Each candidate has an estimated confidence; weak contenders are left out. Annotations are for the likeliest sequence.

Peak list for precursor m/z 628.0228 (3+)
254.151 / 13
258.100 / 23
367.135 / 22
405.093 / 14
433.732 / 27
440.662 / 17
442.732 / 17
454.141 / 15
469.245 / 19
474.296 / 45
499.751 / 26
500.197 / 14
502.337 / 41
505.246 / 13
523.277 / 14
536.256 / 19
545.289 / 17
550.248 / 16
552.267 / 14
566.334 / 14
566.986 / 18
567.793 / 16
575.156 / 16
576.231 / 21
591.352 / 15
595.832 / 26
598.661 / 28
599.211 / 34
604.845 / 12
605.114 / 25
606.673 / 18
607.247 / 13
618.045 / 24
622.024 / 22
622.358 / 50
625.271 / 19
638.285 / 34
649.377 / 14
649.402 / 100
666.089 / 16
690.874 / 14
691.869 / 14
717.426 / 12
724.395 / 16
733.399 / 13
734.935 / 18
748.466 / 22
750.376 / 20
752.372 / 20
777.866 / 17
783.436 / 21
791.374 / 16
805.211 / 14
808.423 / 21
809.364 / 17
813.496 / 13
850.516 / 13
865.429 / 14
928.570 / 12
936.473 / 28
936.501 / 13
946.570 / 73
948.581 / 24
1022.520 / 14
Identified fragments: 502.337 y4; 649.402 y5; 748.466 y6; 946.570 y8; 734.935 y13²⁺; 638.285 b6; 936.501 b9; 567.793 b11²⁺; 690.874 b13²⁺; 928.570 y8-H2O; 783.436 y14-NH3²⁺; 791.374 b8-NH3; 622.024 p-H2O³⁺; 622.358 p-NH3³⁺; 367.135 int(DNH)
ID: ALDNHSIGKPTVFTLIR
Confidence: strong
Calculated mass: 1881.0472 Da
Matched intensity: 34%
Bond coverage: 6 of 16
Organism: Caulobacter vibrioides
Residues whose order the peaks leave open: A1-N4, H5-S6, I7-K9, P10-T11, T14-R17

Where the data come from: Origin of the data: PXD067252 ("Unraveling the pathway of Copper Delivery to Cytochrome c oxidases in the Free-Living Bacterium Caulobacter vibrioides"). The sample was prepared from Caulobacter vibrioides NA1000. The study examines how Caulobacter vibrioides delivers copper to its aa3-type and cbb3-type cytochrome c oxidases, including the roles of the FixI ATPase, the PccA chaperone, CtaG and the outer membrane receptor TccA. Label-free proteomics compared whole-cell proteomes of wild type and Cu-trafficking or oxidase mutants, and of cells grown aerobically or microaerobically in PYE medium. Proteolytic enzyme: trypsin. Data were collected on timsTOF Pro.